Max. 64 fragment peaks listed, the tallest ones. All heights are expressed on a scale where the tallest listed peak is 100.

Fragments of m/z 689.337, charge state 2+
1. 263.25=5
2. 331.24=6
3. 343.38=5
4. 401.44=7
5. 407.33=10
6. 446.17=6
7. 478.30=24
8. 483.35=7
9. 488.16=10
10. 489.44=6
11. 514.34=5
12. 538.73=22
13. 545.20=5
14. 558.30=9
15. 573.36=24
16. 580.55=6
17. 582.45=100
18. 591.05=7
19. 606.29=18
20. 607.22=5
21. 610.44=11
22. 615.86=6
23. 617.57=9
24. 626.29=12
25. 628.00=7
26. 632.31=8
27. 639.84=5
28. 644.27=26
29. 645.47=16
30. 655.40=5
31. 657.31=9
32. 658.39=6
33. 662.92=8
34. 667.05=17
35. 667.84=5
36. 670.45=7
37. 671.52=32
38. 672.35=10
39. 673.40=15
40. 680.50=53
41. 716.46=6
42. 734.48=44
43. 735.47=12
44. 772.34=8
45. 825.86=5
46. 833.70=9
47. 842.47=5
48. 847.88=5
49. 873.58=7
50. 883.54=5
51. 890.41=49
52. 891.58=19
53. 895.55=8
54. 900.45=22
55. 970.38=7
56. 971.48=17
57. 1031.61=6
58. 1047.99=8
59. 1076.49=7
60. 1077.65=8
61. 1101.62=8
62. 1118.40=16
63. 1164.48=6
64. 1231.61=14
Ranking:
- DVSGEGVQQAM(+15.99)LK | firm, 99%
Modifications: oxidation on M11 | Molecular formula: C56H96N16O22S | Monoisotopic mass: 1376.6606 Da | Explained intensity: 66% | Backbone bonds with an ion: 11 of 12 | Precursor neutral mass: 1376.659 Da
Annotated peaks: 407.33 is y3 +M(+15.99)LK, 478.30 is y4 +A, 606.29 is y5 +Q, 734.48 is y6 +Q, 833.70 is y7 +V, 890.41 is y8 +G, 1076.49 is y10 +GE, 538.73 is y10(2+), 582.45 is y11(2+) +S, 632.31 is y12(2+) +V, 488.16 is b5, 545.20 is b6 +G, 644.27 is b7 +V, 772.34 is b8 +Q, 900.45 is b9 +Q, 971.48 is b10 +A, 1118.40 is b11 +M(+15.99), 1231.61 is b12 +L, 716.46 is y6-H2O, 873.58 is y8-NH3, 573.36 is y11-H2O(2+), 626.29 is b7-H2O, 883.54 is b9-NH3, 1101.62 is b11-NH3, 331.24 is a4, 680.50 is prec-H2O(2+), 607.22 is y5+i, 735.47 is y6+i, 891.58 is y8+i

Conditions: The study's record names Bathymodiolus thermophilus and Bathymodiolus azoricus. The sample: material: gill tissue. Proteins were proteolysed with trypsin. Fragment masses are of low resolution, good to about 0.5 m/z.